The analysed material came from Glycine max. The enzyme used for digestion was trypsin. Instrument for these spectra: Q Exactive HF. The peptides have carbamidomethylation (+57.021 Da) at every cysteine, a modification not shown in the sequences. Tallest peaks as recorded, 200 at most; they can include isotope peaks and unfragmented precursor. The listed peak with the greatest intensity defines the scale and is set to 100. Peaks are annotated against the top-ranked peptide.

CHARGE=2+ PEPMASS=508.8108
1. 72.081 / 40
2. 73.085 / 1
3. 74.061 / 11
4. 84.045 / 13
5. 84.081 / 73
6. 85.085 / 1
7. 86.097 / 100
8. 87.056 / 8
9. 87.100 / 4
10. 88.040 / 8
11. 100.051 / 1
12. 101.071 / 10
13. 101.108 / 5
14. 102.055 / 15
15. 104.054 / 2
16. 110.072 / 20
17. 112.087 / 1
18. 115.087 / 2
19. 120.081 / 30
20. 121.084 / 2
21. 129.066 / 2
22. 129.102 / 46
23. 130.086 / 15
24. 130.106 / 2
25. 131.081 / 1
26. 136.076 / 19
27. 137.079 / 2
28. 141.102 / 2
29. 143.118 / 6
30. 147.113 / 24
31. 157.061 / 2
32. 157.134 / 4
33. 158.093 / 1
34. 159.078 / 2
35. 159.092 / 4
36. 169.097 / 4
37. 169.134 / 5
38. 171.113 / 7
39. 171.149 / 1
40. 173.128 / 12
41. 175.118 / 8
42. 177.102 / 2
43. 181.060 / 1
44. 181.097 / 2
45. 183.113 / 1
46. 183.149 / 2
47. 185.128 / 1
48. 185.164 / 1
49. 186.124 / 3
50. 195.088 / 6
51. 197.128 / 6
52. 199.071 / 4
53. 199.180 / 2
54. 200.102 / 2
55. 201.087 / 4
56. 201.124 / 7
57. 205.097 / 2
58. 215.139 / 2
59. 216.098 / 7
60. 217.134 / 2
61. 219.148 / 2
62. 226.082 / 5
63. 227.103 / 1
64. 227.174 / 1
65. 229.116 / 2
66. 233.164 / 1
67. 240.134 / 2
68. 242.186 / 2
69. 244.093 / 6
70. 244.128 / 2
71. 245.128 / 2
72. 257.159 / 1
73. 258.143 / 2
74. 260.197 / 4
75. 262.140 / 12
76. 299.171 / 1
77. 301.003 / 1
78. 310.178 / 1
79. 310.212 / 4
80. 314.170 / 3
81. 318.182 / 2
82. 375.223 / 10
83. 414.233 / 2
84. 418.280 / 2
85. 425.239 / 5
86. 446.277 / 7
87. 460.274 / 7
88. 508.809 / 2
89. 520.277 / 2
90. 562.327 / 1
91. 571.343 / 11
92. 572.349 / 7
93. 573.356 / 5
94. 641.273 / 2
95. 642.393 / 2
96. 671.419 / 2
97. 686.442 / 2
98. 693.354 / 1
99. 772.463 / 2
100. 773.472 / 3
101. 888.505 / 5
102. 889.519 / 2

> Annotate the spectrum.
y1 147.11; y2 262.14; y3 375.22; y5 571.34; y8 888.51; b2 186.12; b4 446.28; b6 642.39; y1-H2O 129.10; y1-NH3 130.09; y2-H2O 244.13; b2-NH3 169.10; a1 101.11; a4 418.28; parent²⁺ 508.81; int. LPV 310.21; int. GFL 318.18; int. PVLD 425.24; imm. V 72.08; imm. K-NH3 84.08; imm. L/I 86.10; imm. D 88.04; imm. F 120.08; imm. V M+1 73.09; imm. K-NH3 M+1 85.09; imm. L/I M+1 87.10; imm. F M+1 121.08; y1-H2O M+1 130.11; y5 M+1 572.35; y5 M+2 573.36

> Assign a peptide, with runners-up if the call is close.
KGFLPVLDK (very strong)

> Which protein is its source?
PsbP C-terminal domain-containing protein (LOC100789641, I1JDS1), residues 96 to 104; it is shared, with other genes numbering 2.

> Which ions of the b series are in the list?
b2, b4 and b6.

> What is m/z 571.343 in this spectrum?
m/z 571.343 is labelled y5, which refers to the last 5 residues (PVLDK), charge 1+.

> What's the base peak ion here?
That peak, m/z 86.097, is imm. L/I: the immonium ion of leucine or isoleucine.